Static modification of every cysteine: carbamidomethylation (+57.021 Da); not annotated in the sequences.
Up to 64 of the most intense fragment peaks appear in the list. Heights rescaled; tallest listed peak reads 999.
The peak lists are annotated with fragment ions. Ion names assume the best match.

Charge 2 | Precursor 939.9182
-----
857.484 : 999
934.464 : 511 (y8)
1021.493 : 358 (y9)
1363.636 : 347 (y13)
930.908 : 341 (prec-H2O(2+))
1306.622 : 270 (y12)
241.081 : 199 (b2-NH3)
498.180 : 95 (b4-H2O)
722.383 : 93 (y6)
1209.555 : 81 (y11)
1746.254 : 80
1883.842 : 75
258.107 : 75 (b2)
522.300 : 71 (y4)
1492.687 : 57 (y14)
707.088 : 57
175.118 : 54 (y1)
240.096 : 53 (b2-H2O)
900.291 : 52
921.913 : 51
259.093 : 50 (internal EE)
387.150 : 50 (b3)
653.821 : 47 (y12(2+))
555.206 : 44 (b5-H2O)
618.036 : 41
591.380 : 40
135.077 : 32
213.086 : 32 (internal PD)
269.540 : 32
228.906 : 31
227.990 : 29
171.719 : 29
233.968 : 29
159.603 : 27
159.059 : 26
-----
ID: QEEEGPSTSPDAESLFR
Match confidence: 0.99
Molecular formula: C78H119N21O33; Matched intensity: 63%; Cleavages seen: 10 of 16; Protein: Melanoma-associated antigen 4 (MAGEA4, P43358); Species: Homo sapiens

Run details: The biological source of the sample is Homo sapiens. Fragmented using HCD.